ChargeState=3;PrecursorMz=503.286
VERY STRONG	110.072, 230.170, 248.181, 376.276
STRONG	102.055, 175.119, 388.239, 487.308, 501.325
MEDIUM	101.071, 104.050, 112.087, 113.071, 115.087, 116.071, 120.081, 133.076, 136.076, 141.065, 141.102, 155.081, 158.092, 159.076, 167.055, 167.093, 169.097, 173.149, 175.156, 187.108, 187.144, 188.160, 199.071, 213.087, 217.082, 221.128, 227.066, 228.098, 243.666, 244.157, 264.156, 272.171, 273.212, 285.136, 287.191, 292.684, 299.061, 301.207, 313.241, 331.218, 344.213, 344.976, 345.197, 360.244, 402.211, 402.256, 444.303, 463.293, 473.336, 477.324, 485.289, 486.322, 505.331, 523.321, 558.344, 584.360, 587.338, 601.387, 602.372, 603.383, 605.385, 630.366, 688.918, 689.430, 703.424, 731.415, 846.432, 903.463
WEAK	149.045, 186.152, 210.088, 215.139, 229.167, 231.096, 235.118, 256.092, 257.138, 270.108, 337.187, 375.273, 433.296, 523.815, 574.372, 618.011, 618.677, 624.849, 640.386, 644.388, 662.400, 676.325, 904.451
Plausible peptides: {"[+229.1629]-GTLTEDGTQK[+229.1629]": "almost certain, 99%"}
Molecular formula: C58[13C]8H112N14[15N]2O23
Calculated monoisotopic mass: 1506.8295 Da
Bonds covered: 8 of 9
Order taken from the database: T8-Q9
Peak annotations:
376.276 y1
605.385 y3
662.400 y4
287.191 b1
388.239 b2
501.325 b3
602.372 b4
731.415 b5
903.463 b7
486.322 y2-H2O
487.308 y2-NH3
244.157 y2-NH3^2
644.388 y4-H2O
584.360 b4-H2O
360.244 a2
101.071 Q immonium
102.055 E immonium
230.170 tag ion

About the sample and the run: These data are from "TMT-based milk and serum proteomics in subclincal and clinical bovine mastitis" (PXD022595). Source species: Bos taurus. Experimental condition: material: serum. Cleaved with trypsin. Analysis was carried out on Q Exactive.